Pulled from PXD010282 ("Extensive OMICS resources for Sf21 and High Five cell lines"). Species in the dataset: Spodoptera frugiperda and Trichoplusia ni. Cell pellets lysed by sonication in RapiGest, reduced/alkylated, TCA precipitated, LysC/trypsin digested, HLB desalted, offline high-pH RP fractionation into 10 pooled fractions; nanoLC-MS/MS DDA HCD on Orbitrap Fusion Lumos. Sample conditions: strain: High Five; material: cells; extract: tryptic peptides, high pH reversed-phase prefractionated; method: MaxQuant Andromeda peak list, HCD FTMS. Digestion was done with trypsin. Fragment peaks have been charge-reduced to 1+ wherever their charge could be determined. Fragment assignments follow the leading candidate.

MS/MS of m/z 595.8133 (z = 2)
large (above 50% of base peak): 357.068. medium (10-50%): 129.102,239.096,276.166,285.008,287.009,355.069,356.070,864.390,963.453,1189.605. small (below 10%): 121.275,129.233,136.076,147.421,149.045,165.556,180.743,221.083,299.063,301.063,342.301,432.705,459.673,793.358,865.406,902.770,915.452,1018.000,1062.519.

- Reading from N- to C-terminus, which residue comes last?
  R, that is, arginine.

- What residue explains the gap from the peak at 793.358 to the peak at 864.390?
  Here the gap is 71.032, a match for alanine (A) with its residue mass of 71.037.

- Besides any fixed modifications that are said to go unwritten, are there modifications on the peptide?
  Yes, the peptide carries carbamidomethylation on C5.

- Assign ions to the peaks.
  y2 276.166, y6 793.358, y7 864.390, y7 2+ 432.705, y8 963.453, y9 1062.519, b8 915.452

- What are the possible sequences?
    KVVAC(cam)EIDTR [very high]